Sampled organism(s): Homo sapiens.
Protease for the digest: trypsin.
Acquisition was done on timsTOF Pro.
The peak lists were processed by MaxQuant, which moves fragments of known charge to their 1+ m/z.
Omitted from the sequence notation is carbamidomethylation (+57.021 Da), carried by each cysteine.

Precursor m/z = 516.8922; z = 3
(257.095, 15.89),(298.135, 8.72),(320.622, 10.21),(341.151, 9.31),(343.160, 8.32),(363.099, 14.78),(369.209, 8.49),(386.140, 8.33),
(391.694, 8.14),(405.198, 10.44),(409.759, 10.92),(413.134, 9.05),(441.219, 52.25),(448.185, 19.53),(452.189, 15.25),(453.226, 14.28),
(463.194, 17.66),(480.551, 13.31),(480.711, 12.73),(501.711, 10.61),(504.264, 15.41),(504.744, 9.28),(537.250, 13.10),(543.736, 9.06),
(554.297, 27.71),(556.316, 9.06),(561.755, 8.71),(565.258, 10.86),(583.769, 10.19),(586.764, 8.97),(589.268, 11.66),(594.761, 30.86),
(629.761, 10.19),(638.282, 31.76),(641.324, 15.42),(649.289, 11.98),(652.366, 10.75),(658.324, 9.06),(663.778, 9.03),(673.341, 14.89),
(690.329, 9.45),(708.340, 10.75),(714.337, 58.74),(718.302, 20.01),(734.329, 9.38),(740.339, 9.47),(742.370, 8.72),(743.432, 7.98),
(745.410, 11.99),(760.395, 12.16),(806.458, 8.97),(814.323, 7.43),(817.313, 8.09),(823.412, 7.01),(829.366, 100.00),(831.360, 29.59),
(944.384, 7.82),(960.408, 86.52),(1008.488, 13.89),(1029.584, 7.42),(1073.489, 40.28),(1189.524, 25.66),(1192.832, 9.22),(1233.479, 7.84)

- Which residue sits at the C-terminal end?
  Arginine (R).

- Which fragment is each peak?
  441.219 -> y3 +HER, 554.297 -> y4 +L, 714.337 -> y5 +C, 829.366 -> y6 +N[Deamidated], 960.408 -> y7 +M, 480.711 -> y7++, 1073.489 -> y8 +L, 537.250 -> y8++, 594.761 -> y9++ +D, 638.282 -> y10++ +S, 718.302 -> y11++ +C, 589.268 -> b5, 629.761 -> y10-NH3++, 817.313 -> b7-H2O, 363.099 -> internal CSD

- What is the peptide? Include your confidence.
  LCSDLMN[Deamidated]CLHER
Confidence in the match: very strong

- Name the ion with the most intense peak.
  Peak at m/z 829.366, assigned y6: the last 6 residues (NCLHER), charge 1+.

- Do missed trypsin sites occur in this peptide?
  Zero.

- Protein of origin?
  Protein kinase C and casein kinase substrate in neurons protein 2 (PACSIN2, Q9UNF0), residues 37 to 48.

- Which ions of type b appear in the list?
  b5.